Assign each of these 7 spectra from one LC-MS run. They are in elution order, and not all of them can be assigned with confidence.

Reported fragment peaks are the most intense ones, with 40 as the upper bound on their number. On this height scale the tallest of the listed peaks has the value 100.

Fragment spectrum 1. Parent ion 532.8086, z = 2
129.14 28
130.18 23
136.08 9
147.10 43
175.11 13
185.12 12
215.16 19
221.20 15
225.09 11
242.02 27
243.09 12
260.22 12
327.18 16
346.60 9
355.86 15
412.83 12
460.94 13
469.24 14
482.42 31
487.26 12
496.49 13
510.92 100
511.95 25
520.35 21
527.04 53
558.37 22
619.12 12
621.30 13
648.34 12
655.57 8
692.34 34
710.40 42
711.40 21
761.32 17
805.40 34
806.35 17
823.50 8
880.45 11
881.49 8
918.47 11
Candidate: [Delta:H(2)C(2)]-TGGIHEALLK [0.75]; else other [0.25]
Peaks accounted for:
- 147.10: y1
- 710.40: y6
- 805.40: b8
- 692.34: b7
- 129.14: y1-H2O
- 242.02: b3
- 711.40: y6 M+1
- 806.35: b8 M+1
- 327.18: a4
- 355.86: y6(2+)
- 469.24: y9(2+)
- 621.30: b6
- 185.12: b2
- 260.22: y2
- 918.47: b9
- 880.45: y8
- 823.50: y7
- 881.49: y8 M+1

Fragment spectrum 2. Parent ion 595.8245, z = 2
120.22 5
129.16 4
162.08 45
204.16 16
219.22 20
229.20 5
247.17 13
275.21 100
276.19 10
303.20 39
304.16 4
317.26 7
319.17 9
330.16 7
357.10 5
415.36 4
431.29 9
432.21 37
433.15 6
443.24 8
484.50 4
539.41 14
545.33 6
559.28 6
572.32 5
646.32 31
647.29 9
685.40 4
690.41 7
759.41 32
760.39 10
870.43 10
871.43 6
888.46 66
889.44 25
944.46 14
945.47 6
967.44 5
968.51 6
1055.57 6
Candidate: [Delta:H(2)C(2)]-IYEISQNIGK [0.60]; else other [0.40]
Peaks accounted for:
- 275.21: a2
- 888.46: y8
- 303.20: b2
- 432.21: b3
- 759.41: y7
- 646.32: y6
- 889.44: y8 M+1
- 204.16: y2
- 870.43: y8-H2O
- 647.29: y6 M+1
- 431.29: y4
- 317.26: y3
- 545.33: b4
- 559.28: y5
- 433.15: b3 M+1
- 129.16: y1-H2O

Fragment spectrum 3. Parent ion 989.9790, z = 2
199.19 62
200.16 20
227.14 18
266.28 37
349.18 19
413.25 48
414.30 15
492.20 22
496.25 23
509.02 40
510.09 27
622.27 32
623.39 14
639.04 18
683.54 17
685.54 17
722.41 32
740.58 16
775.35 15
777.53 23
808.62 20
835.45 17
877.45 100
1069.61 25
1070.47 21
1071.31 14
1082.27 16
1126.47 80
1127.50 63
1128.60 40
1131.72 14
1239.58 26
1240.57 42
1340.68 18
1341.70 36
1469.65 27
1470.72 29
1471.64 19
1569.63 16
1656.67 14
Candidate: [Delta:H(2)C(2)]-SLPSVETLGC[Carbamidomethyl]TSVIC[Carbamidomethyl]SDK [0.55]; else other [0.45]
Peaks accounted for:
- 1126.47: y10
- 1127.50: y10 M+1
- 199.19: a2
- 1240.57: b12-H2O
- 509.02: y4
- 722.41: b7-H2O
- 622.27: y5
- 1470.72: b14
- 1469.65: y13
- 1239.58: y11
- 1069.61: y9
- 492.20: y4-NH3 or b5-H2O
- 349.18: y3
- 1471.64: b14 M+1
- 1340.68: y12
- 227.14: b2
- 835.45: b8-H2O
- 623.39: y5 M+1

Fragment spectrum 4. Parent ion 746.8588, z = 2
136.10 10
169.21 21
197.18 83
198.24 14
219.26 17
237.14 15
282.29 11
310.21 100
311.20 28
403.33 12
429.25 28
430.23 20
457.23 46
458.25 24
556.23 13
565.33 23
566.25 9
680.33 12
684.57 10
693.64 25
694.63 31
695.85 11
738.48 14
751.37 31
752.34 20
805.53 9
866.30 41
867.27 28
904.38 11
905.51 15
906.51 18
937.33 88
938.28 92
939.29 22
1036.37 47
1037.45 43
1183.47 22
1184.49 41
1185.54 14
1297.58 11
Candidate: [Delta:H(2)C(2)]-LGIFVADADETC[Carbamidomethyl]R [0.90]
Calculated monoisotopic mass: 1491.7028 Da
Peaks accounted for:
- 310.21: b3
- 937.33: y8
- 197.18: b2
- 1036.37: y9
- 457.23: b4
- 866.30: y7
- 751.37: y6
- 429.25: a4
- 867.27: y7 M+1
- 565.33: y4
- 1183.47: y10
- 169.21: a2
- 556.23: b5
- 680.33: y5
- 282.29: a3
- 566.25: y4 M+1

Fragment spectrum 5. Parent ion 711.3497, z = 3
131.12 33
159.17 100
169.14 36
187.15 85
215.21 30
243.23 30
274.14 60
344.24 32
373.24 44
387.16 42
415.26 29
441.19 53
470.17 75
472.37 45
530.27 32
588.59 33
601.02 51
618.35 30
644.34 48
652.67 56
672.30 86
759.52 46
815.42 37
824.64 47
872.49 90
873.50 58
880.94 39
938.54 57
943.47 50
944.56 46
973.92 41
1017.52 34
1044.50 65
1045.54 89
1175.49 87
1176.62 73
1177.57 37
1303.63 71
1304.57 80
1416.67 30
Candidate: VSADLETIQMTASLAMH[Carbamidomethyl]EK [0.55]; else VSADLETIQMTASLAMHE[Carbamidomethyl]K [0.10]; else other [0.35]
Localization is not certain.
Peaks accounted for (best match):
- 159.17: a2
- 872.49: y7
- 1175.49: y10
- 672.30: y5
- 187.15: b2
- 470.17: y3
- 1176.62: y10 M+1
- 1303.63: y11
- 1044.50: y9
- 873.50: y7 M+1
- 652.67: y11(2+)
- 943.47: y8
- 759.52: y13(2+)
- 472.37: y8(2+)
- 373.24: b4
- 973.92: y17(2+)
- 169.14: b2-H2O
- 588.59: y10(2+)
- 1416.67: y12
- 415.26: b8(2+)

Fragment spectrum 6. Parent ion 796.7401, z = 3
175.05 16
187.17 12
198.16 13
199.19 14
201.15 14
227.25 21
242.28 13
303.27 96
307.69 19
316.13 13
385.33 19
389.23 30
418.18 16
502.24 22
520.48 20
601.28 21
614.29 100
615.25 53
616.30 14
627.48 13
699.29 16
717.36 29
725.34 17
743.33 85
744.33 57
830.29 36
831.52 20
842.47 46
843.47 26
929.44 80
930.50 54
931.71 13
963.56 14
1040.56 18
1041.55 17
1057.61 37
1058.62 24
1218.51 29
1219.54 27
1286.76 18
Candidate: FGQN[Deamidated]GLVISSVDIQSVEPVDQR [0.85]; else FGQ[Deamidated]NGLVISSVDIQSVEPVDQR [0.10]
Localization is not certain.
Elemental formula: C103H166N28O37
Calculated monoisotopic mass: 2387.1969 Da
Peaks accounted for (best match):
- 614.29: y5
- 303.27: y2
- 743.33: y6
- 929.44: y8
- 930.50: y8 M+1
- 615.25: y5 M+1
- 842.47: y7
- 1057.61: y9
- 830.29: b8
- 1218.51: b12
- 717.36: b7
- 1219.54: b12 M+1
- 843.47: y7 M+1
- 1058.62: y9 M+1
- 307.69: y5(2+)
- 1040.56: y9-NH3
- 725.34: y6-H2O
- 699.29: b7-H2O
- 418.18: y3
- 175.05: y1
- 316.13: b3-NH3
- 187.17: b2-H2O

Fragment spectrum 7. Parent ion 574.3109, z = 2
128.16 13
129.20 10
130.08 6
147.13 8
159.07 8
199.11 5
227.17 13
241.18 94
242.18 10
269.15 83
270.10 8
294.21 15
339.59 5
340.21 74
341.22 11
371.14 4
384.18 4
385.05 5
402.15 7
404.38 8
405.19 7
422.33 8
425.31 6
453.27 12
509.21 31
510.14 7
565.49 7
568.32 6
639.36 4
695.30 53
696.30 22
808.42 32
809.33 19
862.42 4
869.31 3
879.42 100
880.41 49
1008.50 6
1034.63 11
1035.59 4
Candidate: [Delta:H(2)C(2)]-IEAIWSQFK [0.85]; else other [0.15]
Calculated monoisotopic mass: 1146.6073 Da
Peaks accounted for:
- 879.42: y7
- 241.18: a2
- 269.15: b2
- 340.21: b3
- 695.30: y5
- 880.41: y7 M+1
- 808.42: y6
- 509.21: y4
- 696.30: y5 M+1
- 809.33: y6 M+1
- 294.21: y2
- 453.27: b4
- 159.07: W immonium
- 422.33: y3
- 147.13: y1
- 565.49: parent-H2O(2+)
- 510.14: y4 M+1
- 1008.50: y8
- 425.31: a4
- 639.36: b5
- 862.42: y7-NH3

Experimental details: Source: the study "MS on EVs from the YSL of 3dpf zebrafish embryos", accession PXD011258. The specimen is from Danio rerio. The sample: material: extracellular vesicles. The proteins were cleaved with trypsin. Spectra were recorded on LTQ Orbitrap using HCD fragmentation. Low-resolution MS/MS; allow 0.5 m/z on fragment masses.